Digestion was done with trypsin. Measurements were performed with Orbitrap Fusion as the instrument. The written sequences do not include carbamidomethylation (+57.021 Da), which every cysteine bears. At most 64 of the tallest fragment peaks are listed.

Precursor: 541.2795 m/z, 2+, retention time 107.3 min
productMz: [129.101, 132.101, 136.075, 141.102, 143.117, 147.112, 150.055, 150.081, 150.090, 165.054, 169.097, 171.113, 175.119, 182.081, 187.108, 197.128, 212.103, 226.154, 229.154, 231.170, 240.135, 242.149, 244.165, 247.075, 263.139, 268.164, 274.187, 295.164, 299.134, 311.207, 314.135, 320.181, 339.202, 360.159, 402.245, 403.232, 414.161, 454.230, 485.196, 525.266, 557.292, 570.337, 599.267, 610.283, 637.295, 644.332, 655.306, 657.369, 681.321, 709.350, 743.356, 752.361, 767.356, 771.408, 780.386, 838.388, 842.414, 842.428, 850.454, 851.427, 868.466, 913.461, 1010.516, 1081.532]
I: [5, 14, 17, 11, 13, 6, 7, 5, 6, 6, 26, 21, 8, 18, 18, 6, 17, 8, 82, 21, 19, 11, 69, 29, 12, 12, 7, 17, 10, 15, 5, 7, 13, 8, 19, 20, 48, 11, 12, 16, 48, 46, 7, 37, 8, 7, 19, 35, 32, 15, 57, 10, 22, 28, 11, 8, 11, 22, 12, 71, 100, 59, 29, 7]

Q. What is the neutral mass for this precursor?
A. 1080.544 Da. Working: subtract the proton mass 1.00728 from the m/z, then multiply by 2.

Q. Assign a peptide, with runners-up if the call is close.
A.
#1 APAVADPTDPK (99%)

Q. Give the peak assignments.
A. y1-H2O at 129.10, a2 at 141.10, y1 at 147.11, b2 at 169.10, y2-H2O at 226.15, b3 at 240.14, int AVA at 242.15, y2 at 244.17, int PAV at 268.16, a4 at 311.21, int DPT at 314.14, b4 at 339.20, int PAVAD at 454.23, b6 at 525.27, y5 at 557.29, y7 at 743.36, b9 at 838.39, y8 at 842.43, y9 at 913.46, y10 at 1010.52

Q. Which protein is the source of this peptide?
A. ABC transporter (APY09_06135, A0A0V8RSG1), residues 321 to 331.